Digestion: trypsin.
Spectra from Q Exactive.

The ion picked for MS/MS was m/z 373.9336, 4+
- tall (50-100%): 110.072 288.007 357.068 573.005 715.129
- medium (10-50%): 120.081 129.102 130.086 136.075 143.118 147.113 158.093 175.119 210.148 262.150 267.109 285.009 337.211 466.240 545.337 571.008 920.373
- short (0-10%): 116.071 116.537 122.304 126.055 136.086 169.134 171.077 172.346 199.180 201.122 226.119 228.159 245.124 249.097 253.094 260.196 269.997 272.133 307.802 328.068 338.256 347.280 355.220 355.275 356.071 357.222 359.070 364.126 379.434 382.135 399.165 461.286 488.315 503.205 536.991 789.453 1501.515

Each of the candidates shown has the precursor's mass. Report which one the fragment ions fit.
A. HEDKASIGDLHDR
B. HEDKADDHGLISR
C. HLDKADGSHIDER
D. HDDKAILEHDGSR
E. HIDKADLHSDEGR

Pick B, HEDKADDHGLISR.

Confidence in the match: confident, 99%
Marked peaks: 175.119 [y1], 262.150 [y2], 488.315 [y4], 545.337 [y5], 267.109 [b2], 382.135 [b3], 503.205 [b9^2], 158.093 [y1-NH3], 245.124 [y2-NH3], 357.222 [y3-H2O], 249.097 [b2-H2O], 364.126 [b3-H2O], 110.072 [Imm-H]